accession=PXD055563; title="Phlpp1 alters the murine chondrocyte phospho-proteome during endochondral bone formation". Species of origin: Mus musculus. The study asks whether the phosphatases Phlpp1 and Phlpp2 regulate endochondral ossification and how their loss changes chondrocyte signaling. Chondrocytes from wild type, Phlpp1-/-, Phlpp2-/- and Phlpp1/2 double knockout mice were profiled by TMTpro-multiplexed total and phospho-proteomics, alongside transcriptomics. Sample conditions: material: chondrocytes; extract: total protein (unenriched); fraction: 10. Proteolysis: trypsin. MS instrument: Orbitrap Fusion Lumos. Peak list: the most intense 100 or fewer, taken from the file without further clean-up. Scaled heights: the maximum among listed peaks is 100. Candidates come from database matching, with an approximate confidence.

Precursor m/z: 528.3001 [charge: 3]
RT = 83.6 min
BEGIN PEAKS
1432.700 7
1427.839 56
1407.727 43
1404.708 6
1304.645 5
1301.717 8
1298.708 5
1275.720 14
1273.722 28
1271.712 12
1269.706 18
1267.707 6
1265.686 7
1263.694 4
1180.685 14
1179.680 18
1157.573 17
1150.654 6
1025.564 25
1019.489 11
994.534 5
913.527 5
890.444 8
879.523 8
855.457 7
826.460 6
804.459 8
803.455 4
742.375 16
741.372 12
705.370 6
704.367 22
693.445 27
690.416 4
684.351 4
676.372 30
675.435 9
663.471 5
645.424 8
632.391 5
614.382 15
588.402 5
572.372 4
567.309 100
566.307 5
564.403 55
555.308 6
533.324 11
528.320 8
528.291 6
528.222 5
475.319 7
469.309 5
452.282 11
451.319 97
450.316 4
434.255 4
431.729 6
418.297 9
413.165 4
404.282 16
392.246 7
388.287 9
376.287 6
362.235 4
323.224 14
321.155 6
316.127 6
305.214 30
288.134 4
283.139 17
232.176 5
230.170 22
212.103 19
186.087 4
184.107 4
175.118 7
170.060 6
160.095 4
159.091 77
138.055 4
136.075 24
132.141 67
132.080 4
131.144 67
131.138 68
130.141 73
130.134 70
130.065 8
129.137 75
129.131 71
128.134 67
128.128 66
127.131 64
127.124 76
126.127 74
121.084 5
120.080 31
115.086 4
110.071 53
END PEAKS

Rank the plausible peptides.
[TMTpro]-FN[Deamidated]HWELK[TMTpro]
Estimated probability: 0.99

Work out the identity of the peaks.
451.319	y1
564.403	y2
693.445	y3
879.523	y4
566.307	y6(2+)
452.282	b1
567.309	b2
704.367	b3
890.444	b4
1019.489	b5
675.435	y3-H2O
676.372	a3
288.134	WE-CO internal
316.127	WE internal
110.071	immonium H
120.080	immonium F
159.091	immonium W
305.214	cleaved tag
126.127	reporter ion
127.124	reporter ion
127.131	reporter ion
128.128	reporter ion
128.134	reporter ion
129.131	reporter ion
129.137	reporter ion
130.134	reporter ion
130.141	reporter ion
131.138	reporter ion
131.144	reporter ion
132.141	reporter ion
121.084	immonium F 13C
160.095	immonium W 13C
705.370	b3 13C

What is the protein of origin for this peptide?
Bifunctional glutamate/proline--tRNA ligase (Eprs1, Q8CGC7), residues 1355 to 1361.

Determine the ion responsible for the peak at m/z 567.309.
The annotation at m/z 567.309 is b2, which stands for the first 2 residues (FN), charge 1+.

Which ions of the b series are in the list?
b1, b2, b3, b4 and b5.

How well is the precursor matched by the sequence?
With a calculated m/z of 528.3006, the error comes to -1.0 ppm.